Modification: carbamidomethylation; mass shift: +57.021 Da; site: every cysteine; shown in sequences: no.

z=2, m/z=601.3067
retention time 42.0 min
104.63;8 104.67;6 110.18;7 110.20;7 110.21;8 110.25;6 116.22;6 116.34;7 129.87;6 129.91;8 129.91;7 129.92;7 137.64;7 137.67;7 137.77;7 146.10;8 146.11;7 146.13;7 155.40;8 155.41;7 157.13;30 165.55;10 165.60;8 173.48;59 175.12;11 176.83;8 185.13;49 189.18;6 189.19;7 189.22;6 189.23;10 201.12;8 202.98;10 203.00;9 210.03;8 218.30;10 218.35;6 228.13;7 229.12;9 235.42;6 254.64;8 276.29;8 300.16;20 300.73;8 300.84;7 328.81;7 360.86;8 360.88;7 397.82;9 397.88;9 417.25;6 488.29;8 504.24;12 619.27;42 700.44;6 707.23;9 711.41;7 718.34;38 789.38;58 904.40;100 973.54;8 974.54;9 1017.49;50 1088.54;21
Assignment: LALDAVDEAER, probability 0.99
Mods: none
Formula: C50H84N14O20
Intensity explained: 51%
Bonds covered: 8 of 10
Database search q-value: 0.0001
Neutral mass: 1200.599 Da
Stretches of unproven order: E8-E10
Marked peaks: 157.13 -> a(2)+, 175.12 -> y(1)+, 185.13 -> b(2)+, 201.12 -> int(LD-CO), 229.12 -> int(LD), 300.16 -> int(ALD), 504.24 -> y(4)+, 619.27 -> y(5)+, 718.34 -> y(6)+, 789.38 -> y(7)+, 904.40 -> y(8)+, 1017.49 -> y(9)+, 1088.54 -> y(10)+

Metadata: Material from Nitratidesulfovibrio vulgaris str. Hildenborough was analysed. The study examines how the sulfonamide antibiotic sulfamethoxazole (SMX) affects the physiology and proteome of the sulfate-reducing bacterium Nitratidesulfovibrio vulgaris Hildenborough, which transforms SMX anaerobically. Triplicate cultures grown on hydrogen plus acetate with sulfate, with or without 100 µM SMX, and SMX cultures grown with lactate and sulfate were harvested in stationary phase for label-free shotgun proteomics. Proteins were digested with trypsin. Which instrument and fragmentation? Orbitrap Fusion and HCD.